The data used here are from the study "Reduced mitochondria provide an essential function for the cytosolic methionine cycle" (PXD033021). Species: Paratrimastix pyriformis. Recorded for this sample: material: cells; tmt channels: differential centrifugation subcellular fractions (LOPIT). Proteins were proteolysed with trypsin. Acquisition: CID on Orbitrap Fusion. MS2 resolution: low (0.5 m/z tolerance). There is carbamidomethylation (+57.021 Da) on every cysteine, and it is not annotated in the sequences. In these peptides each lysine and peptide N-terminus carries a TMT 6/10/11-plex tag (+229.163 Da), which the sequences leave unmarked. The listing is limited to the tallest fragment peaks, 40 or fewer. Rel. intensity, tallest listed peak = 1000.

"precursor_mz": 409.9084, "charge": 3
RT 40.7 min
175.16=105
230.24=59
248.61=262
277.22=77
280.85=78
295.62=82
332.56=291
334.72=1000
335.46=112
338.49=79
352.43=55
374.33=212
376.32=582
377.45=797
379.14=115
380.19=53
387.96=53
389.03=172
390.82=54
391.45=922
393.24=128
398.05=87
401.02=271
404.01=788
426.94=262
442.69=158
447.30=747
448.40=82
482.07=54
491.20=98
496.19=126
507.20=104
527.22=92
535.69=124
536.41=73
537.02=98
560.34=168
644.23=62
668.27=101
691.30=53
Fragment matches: 376.32 is y1 +K, 447.30 is y2 +A, 560.34 is y3 +L, 280.85 is y3^2, 496.19 is b2 +EH, 248.61 is b2^2, 277.22 is b3^2 +G, 668.27 is b4 +D, 334.72 is b4^2, 391.45 is b5^2 +L, 426.94 is b6^2 or y6-NH3^2, 404.01 is precursor-H2O^3, 448.40 is y2 iso1
Top candidate: EHGDLAK
Conf.: almost certain
Mods: only the fixed ones | Elemental formula: C48[13C]8H92N12[15N]2O16 | Calculated mass: 1226.7025 Da | Share of listed intensity explained: 59% | Protein: Uncharacterized protein (PAPYR_1766, A0ABQ8UR90) | Protein's organism: Paratrimastix pyriformis | Neutral mass: 1226.703 Da